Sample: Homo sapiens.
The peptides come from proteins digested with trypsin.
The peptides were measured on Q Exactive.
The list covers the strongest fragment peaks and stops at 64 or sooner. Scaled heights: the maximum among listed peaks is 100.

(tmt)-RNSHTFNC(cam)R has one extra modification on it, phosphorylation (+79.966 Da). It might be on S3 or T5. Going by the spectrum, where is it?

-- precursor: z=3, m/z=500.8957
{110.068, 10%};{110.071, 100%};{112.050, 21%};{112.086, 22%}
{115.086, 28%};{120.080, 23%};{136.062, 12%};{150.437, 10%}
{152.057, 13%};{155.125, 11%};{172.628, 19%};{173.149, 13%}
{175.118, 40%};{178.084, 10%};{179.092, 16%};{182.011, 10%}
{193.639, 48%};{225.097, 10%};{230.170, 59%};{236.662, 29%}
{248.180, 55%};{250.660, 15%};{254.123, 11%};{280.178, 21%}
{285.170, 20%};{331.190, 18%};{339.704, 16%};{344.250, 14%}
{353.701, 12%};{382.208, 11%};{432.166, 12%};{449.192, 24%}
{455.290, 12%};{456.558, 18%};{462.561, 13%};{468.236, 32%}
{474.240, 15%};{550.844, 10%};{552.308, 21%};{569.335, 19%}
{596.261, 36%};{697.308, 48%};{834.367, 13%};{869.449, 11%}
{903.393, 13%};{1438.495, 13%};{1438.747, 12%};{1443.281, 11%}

S3 is the modified position, so the peptide reads (tmt)-RNS(ph)HTFNC(cam)R. It is S3, and not T5, that fits y(5) at 697.308 and y(6) at 834.367.

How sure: confident
Interpreted peaks:
ion	m/z
imm H	110.071
imm R-NH3	112.086
imm F	120.080
y(1)	175.118
b(1)++	193.639
y(3)++	225.097
whole tag	230.170
b(2)++	250.660
b(3)-H3PO4++	285.170
b(4)-H3PO4++	353.701
y(3)-NH3	432.166
y(3)	449.192
precursor-H3PO4+++	468.236
b(3)-H3PO4	569.335
y(4)	596.261
y(5)	697.308
y(6)	834.367
y(7)-H3PO4	903.393